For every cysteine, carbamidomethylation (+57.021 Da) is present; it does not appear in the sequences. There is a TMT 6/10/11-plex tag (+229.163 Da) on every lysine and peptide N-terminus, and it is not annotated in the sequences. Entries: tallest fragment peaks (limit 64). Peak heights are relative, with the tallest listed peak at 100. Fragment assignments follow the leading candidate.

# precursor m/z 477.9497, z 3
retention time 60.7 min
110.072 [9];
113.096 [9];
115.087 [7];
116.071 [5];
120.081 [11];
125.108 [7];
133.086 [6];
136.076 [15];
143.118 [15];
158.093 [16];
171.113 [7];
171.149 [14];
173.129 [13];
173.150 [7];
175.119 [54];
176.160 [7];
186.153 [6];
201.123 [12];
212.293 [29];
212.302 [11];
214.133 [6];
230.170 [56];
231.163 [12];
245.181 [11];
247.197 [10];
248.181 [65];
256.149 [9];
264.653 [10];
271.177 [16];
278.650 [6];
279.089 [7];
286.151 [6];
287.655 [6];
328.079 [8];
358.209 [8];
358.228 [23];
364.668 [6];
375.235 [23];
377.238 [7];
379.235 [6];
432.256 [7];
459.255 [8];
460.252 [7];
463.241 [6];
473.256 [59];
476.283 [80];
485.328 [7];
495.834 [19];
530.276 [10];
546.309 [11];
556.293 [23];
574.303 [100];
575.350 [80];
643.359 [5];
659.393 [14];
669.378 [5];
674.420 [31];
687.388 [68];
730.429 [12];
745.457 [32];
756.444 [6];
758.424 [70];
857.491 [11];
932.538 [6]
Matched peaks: y1 +R = 175.119, y3 +SL = 375.235, y4 +T = 476.283, y5 +V = 575.350, y6 +V = 674.420, y7 +A = 745.457, b1 +Q = 358.228, b2 +D = 473.256, b3 +T = 574.303, b4 +L = 687.388, b5 +A = 758.424, b6 +V = 857.491, y1-NH3 = 158.093, y2-NH3 = 271.177, y3-NH3 = 358.209, y4-NH3 = 459.255, b3-H2O = 556.293, b4-H2O = 669.378, a3 = 546.309, a4 = 659.393, a5 = 730.429, internal AV-CO = 143.118, internal AV = 171.113, internal VT-CO = 173.129, internal VT = 201.123, whole tag = 230.170
Putative peptide: QDTLAVVTSLR (very high)
Formula: C59[13C]4H111N16[15N]O20; Mass error: -1.6 ppm; Matched intensity: 69%; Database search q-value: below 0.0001; Observed mass: 1430.827 Da; Residues the ladder does not order: S9-L10

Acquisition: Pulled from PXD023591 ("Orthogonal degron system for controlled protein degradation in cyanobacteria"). Sample: Synechococcus elongatus PCC 7942 = FACHB-805. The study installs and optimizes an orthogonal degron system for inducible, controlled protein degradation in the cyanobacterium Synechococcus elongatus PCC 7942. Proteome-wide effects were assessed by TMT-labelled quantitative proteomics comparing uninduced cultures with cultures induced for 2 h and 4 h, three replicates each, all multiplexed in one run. Sample details: strain: PCC 7942; method: TMT labelling, nanoLC-MS/MS Q Exactive HF-X, HCD DDA; mixed conditions: uninduced, 2 h induced, 4 h induced degron system (3 replicates each). Protease for the digest: trypsin.